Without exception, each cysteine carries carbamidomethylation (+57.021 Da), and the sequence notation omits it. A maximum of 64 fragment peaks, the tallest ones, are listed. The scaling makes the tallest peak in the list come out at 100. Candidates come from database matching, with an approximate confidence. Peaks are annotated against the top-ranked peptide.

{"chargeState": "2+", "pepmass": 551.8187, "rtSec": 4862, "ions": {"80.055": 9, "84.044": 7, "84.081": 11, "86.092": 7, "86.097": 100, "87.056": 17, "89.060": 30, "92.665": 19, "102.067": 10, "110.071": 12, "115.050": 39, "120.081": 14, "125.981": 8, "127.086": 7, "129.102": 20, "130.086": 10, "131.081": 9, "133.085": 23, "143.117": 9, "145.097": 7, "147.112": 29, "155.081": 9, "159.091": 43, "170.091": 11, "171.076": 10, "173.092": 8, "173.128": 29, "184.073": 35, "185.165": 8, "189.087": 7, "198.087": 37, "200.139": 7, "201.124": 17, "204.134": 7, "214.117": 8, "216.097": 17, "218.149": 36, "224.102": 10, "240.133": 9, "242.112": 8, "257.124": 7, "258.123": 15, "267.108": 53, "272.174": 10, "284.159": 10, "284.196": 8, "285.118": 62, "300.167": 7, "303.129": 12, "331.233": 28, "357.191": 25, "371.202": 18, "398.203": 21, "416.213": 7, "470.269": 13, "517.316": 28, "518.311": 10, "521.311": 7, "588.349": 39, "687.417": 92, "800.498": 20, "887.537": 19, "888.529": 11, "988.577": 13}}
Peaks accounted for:
y1 +K	147.112
y2 +A	218.149
y3 +L	331.233
y4 +W	517.316
y5 +A	588.349
y6 +V	687.417
y7 +I	800.498
y8 +S	887.537
y9 +T	988.577
b1 +[Carbamyl]-A	115.050
b2 +T	216.097
b3 +S	303.129
b4 +I	416.213
y1-H2O	129.102
y1-NH3	130.086
y2-H2O	200.139
y2-NH3	201.124
b2-H2O	198.087
b3-H2O	285.118
b4-H2O	398.203
a1	87.056
int TS-H2O	171.076
int TS	189.087
int AW	258.123
int IVA	284.196
int VAW	357.191
immonium K-NH3	84.081
immonium L/I	86.097
immonium W	159.091
Likeliest peptide: [Carbamyl]-ATSIVAWLAK (prob. 90%)
Precursor error: +4.2 ppm; Matched intensity: 63%; Bond coverage: 9 of 9; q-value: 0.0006; From protein: Alpha-2-macroglobulin-like protein 1 (A2ML1, A8K2U0); Location: 1218-1227; Species: Homo sapiens; Precursor neutral mass: 1101.623 Da; Order taken from the database: none

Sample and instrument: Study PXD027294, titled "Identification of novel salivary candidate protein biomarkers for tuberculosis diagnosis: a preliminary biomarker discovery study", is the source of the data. This sample is of Homo sapiens origin. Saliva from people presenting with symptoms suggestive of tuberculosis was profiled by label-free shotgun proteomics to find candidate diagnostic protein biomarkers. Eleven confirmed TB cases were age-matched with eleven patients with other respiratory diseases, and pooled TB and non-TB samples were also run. Recorded for this sample: material: saliva. For digestion, trypsin was used. Fragment spectra were generated by HCD and measured on Q Exactive.